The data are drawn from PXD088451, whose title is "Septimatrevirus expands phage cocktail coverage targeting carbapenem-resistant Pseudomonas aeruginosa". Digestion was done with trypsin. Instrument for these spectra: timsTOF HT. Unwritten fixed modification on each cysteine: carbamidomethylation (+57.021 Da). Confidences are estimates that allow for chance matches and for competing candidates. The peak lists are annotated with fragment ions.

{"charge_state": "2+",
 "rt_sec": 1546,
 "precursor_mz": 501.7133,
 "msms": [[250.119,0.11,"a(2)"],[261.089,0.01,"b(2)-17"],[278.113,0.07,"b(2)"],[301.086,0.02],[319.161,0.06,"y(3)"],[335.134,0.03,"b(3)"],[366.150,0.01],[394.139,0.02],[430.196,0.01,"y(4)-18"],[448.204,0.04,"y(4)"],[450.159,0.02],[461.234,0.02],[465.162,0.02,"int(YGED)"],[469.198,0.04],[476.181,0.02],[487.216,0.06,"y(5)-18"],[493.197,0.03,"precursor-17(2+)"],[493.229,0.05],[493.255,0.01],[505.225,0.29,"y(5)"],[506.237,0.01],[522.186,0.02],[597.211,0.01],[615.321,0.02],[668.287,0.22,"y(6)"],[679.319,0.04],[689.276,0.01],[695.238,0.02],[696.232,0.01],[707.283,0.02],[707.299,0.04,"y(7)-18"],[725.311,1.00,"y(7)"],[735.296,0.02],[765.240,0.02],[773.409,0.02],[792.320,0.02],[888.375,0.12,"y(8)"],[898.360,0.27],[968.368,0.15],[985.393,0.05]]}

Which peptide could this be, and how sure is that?
NYGYGEDGK
Certainty: very strong

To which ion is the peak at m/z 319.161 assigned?
m/z: 319.161 | Ion: y(3) | Description: the last 3 residues (DGK), charge 1+

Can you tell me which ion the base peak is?
The m/z 725.311 peak is y(7), meaning the last 7 residues (GYGEDGK), charge 1+.

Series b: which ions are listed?
b2 and b3.